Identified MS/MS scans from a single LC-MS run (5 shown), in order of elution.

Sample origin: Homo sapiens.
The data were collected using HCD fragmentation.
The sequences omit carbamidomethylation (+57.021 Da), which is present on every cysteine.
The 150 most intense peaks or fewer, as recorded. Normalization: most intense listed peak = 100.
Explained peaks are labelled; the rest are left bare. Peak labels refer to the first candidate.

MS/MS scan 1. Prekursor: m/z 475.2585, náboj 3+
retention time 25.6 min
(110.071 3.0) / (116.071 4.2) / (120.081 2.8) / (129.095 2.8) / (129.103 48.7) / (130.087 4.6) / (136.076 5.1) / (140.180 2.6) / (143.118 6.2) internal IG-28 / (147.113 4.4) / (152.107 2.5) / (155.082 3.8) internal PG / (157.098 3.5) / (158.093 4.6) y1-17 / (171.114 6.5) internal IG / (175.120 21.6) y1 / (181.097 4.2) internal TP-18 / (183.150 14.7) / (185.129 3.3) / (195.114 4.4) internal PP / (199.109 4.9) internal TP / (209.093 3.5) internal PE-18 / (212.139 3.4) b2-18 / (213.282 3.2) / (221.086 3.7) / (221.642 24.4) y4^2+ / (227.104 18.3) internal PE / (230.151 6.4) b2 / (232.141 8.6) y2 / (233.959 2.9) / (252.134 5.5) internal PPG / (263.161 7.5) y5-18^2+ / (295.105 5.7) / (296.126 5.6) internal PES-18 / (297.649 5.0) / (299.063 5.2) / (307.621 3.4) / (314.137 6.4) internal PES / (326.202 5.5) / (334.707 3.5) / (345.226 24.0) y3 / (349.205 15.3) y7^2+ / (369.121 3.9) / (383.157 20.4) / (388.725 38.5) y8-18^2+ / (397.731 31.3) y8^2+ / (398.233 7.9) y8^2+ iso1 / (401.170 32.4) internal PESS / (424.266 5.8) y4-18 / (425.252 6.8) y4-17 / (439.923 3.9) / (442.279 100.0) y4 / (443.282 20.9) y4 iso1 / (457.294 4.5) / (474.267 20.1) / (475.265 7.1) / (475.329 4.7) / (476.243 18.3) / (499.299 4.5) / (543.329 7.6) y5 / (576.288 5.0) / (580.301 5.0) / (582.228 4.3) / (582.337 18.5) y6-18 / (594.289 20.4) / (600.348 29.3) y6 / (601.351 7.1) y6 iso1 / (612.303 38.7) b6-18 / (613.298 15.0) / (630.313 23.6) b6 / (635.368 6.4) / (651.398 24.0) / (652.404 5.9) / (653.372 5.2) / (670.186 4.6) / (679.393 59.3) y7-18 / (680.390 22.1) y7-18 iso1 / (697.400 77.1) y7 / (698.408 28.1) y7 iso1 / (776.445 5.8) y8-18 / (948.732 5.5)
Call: KTPESSPPGTPIGR
P(correct): 99%
Mods: none
Mass error: +4.9 ppm

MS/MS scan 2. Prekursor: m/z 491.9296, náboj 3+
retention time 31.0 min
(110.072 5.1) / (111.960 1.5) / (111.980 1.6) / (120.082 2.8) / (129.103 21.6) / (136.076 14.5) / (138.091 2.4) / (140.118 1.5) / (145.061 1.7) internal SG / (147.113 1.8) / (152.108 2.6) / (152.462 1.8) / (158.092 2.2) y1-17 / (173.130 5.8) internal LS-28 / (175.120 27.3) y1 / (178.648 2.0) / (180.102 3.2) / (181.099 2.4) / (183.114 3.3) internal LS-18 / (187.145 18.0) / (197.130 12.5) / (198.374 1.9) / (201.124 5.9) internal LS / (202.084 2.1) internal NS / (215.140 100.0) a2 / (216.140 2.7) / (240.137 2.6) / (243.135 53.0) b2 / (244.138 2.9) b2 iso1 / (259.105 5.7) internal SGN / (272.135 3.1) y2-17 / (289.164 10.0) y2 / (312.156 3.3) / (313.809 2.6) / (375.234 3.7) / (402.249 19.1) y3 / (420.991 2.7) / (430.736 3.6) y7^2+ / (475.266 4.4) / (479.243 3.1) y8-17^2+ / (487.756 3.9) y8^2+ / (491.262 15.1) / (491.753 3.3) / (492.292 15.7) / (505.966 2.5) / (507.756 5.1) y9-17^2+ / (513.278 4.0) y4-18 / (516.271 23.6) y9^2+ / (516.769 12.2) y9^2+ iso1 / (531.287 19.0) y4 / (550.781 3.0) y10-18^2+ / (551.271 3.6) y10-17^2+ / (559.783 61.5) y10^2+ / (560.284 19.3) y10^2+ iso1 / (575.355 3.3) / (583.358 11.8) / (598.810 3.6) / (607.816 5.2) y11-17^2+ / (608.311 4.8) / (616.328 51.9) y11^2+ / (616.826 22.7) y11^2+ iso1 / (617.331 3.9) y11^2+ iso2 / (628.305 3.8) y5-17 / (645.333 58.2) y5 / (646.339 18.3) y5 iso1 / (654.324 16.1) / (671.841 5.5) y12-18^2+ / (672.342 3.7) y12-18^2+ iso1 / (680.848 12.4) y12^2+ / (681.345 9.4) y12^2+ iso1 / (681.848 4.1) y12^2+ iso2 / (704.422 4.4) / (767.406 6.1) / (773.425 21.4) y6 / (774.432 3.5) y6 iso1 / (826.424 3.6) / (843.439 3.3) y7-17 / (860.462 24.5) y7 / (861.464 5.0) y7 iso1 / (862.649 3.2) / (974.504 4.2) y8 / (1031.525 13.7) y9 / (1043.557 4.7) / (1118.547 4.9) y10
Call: LELSGNSKNELNR
P(correct): 99%
Mods: none
Mass error: +5.9 ppm

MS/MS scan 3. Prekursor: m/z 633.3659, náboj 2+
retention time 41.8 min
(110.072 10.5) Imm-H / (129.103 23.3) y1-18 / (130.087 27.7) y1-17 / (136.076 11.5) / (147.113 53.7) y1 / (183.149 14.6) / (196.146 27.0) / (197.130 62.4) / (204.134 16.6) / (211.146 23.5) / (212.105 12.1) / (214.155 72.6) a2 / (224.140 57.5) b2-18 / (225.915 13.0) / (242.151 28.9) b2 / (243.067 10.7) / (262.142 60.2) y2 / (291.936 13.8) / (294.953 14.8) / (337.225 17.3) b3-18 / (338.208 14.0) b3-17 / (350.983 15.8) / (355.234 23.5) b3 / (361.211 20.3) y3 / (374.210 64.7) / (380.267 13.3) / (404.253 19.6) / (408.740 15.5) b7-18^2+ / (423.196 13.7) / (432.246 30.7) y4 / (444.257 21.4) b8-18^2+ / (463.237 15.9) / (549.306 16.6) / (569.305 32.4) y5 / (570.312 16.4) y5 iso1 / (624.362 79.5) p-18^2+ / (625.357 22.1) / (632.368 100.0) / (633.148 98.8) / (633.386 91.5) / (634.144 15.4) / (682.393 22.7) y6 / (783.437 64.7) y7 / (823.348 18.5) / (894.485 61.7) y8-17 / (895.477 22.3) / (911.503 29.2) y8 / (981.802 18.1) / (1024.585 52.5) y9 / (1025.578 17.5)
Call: QLIQTLHAVDK
P(correct): 99%
Mods: none
Mass error: +2.6 ppm

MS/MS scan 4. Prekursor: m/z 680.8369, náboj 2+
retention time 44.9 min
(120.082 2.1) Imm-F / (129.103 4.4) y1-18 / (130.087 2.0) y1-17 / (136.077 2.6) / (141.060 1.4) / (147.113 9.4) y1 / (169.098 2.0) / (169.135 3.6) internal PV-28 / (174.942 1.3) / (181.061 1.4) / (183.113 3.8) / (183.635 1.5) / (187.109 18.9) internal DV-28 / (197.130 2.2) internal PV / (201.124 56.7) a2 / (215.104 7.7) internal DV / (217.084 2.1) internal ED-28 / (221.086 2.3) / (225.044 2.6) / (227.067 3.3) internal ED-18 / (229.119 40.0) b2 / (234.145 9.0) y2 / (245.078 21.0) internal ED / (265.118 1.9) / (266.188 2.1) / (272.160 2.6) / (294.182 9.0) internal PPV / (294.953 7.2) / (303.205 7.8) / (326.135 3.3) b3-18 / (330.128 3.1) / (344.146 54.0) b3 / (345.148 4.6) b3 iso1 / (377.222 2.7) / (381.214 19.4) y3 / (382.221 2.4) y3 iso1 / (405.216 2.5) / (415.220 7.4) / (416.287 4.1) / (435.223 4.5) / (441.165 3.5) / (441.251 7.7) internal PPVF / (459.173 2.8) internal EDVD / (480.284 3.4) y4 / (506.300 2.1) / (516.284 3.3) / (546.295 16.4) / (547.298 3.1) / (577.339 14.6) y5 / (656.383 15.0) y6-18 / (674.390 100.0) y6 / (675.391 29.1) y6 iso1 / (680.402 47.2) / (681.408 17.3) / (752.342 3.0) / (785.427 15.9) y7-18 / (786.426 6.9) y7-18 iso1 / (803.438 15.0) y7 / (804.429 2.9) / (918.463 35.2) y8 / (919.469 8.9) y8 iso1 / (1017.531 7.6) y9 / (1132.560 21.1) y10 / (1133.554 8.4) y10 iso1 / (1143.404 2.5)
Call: VEDVDEPPVFSK
P(correct): 99%
Mods: none
Mass error: +2.5 ppm

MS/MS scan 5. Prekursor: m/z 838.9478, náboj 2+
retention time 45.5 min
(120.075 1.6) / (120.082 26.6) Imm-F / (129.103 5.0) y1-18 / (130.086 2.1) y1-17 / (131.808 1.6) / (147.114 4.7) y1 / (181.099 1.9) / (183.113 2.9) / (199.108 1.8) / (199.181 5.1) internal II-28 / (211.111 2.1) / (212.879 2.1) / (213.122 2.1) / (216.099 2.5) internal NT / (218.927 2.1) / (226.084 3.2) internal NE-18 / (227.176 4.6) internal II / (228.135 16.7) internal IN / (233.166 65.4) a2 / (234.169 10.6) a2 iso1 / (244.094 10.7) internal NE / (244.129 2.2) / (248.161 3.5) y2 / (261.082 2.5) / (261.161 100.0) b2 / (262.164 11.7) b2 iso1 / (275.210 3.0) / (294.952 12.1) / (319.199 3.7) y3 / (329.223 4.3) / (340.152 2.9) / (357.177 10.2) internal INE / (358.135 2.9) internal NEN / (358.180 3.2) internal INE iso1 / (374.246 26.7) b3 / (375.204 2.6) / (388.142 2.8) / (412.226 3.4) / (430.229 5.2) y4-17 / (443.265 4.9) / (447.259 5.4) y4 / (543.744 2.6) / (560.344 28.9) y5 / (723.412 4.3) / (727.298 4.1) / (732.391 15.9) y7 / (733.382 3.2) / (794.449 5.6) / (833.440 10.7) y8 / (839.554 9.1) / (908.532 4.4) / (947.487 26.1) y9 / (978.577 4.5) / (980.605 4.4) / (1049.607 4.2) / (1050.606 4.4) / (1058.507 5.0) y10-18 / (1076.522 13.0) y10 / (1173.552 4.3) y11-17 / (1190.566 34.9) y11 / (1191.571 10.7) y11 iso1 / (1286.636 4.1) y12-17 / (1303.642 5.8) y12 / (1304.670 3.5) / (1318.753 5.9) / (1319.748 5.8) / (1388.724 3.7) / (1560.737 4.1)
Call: LFIINENTGDIQATK
P(correct): 99%
Mods: none
Mass error: +1.8 ppm